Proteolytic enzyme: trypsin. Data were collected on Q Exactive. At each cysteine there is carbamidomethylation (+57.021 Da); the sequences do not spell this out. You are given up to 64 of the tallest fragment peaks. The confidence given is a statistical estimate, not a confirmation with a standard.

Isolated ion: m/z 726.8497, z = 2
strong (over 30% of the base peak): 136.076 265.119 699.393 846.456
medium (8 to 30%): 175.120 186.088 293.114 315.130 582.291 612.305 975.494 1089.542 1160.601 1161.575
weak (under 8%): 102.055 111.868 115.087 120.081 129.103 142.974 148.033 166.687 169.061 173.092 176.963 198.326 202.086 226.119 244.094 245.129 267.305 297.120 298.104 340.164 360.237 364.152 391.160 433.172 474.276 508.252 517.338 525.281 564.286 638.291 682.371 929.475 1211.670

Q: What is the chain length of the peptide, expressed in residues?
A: Peptide length = 12 residues.

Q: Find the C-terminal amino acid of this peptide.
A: Arginine (R).

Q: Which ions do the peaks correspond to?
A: y1+ at 175.120 | y3+ at 360.237 | y4+ at 474.276 | y6+ at 699.393 | y7+ at 846.456 | y8+ at 975.494 | y9+ at 1089.542 | y10+ at 1160.601 | b2+ at 293.114 | b3+ at 364.152 | y6-NH3+ at 682.371 | a2+ at 265.119 | int(AN) at 186.088 | int(PQ) at 226.119 | int(NE) at 244.094 | int(FP) at 245.129 | int(EAN-H2O) at 297.120 | int(EAN) at 315.130 | int(PQN) at 340.164 | int(NEF) at 391.160 | int(PQNGK) at 525.281 | immonium E at 102.055 | immonium F at 120.081 | immonium Y at 136.076

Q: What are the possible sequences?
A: YEANEFPQNGKR
Confidence in the match: very high, 99%
Other candidates: none

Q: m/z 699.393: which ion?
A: The signal at m/z 699.393 corresponds to y6+, namely the last 6 residues (PQNGKR), charge 1+.

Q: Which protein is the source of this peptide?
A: NAD nucleotidase (nadN, A0AAE6ISJ6, Treponema phagedenis), residues 497 to 508.

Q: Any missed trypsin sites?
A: 1 missed: after K11.